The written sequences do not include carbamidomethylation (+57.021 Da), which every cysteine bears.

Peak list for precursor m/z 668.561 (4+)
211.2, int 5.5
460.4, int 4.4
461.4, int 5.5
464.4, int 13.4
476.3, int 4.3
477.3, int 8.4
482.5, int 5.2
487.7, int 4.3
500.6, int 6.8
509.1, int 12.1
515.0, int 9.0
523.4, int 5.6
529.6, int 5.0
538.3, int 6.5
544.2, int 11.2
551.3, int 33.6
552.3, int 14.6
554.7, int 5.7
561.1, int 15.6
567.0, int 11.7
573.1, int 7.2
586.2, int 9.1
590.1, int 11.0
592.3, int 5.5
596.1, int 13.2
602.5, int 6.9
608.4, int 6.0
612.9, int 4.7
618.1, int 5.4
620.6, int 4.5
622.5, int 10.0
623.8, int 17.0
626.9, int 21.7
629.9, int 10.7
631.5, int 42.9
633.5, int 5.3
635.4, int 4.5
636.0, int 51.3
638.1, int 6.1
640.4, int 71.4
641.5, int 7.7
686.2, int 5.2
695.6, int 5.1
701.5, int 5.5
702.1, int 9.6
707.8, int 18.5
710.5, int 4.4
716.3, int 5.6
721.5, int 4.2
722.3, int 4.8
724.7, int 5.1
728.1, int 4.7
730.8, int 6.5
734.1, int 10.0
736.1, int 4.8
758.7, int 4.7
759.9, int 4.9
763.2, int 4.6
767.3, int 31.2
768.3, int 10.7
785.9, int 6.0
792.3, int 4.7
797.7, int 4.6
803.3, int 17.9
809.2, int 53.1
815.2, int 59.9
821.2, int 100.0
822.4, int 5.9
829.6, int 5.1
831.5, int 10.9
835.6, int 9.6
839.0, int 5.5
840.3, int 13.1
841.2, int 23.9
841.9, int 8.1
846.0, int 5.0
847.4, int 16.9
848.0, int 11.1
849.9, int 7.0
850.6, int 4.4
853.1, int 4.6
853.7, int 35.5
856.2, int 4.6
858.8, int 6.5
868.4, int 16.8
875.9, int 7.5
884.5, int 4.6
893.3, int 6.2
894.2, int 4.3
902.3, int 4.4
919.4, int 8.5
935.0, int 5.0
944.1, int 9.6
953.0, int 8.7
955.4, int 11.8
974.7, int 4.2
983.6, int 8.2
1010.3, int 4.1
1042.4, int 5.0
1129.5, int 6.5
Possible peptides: {"LPSSSPHSQAPSGHTASSSTN[+0.9840]TSSTTR": 0.90}
PTMs: deamidation on N21; Calculated mass: 2670.2117 Da; Backbone bonds with an ion: 12 of 26; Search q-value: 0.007; Protein's organism: Saccharomyces cerevisiae; Precursor neutral mass: 2670.215 Da; Residues whose order the peaks leave open: P6-H7, S8-A10, P11-A16, N21-T22, S24-R27
Fragment annotation: 211.2 = b(2), 464.4 = y(4), 515.0 = b(16) 3+, 544.2 = b(17) 3+, 551.3 = y(5), 552.3 = y(5) isotope, 636.0 = b(20) 3+, 707.8 = b(22) 3+, 734.1 = y(22) 3+, 767.3 = y(7), 768.3 = y(7) isotope, 815.2 = b(17) 2+ or y(25)-H2O 3+, 821.2 = y(25) 3+, 831.5 = y(17)-H2O 2+, 840.3 = y(17) 2+, 853.7 = y(26) 3+, 868.4 = y(8), 944.1 = b(20)-H2O 2+, 953.0 = b(20) 2+, 955.4 = y(9), 983.6 = y(20) 2+, 1129.5 = y(11)

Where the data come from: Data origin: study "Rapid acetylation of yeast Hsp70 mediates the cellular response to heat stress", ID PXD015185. The sample is from Saccharomyces cerevisiae. The study asks whether the yeast Hsp70 chaperone Ssa1 is differentially post-translationally modified after heat shock. Ssa1 from unstressed and heat-shocked (37 °C, 30 min) cells was analysed by LC-MS/MS. Interactomes of acetylation-mimic (4Q) and non-acetylatable (4R) Ssa1 mutants were compared by 18O-labelling quantitative proteomics. Protein digestion was performed with trypsin. Fragment masses are of low resolution, good to about 0.5 m/z.